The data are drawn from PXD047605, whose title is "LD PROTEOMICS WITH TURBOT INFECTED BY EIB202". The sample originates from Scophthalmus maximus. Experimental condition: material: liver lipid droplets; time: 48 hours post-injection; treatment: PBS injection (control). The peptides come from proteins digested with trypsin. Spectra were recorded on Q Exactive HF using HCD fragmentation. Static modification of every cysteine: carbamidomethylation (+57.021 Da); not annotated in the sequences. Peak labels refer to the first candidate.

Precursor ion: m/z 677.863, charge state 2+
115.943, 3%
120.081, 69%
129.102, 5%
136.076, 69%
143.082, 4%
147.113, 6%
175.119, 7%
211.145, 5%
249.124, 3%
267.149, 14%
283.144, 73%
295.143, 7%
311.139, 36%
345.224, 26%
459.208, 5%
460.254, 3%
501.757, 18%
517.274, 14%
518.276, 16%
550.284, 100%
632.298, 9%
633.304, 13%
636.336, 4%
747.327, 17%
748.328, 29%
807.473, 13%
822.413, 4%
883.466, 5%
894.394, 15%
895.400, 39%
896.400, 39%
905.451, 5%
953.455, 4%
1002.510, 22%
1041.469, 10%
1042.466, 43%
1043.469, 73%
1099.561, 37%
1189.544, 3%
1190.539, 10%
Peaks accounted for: 147.11 y1, 905.45 y7, 1002.51 y8, 501.76 y8(2+), 1099.56 y9, 550.28 y9(2+), 143.08 b2, 129.10 y1-H2O, 636.34 PPAIQE internal
Proposed peptide: AAIPPAIQEWMK
Confidence: 90%
Could also be: none found
PTMs: none
Chemical formula: C63H99N15O16S
Monoisotopic mass: 1353.7115 Da
Explained intensity: 23%
Bond coverage: 5 of 11
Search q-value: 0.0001
Measured neutral mass: 1353.711 Da
Order taken from the database: A6-M11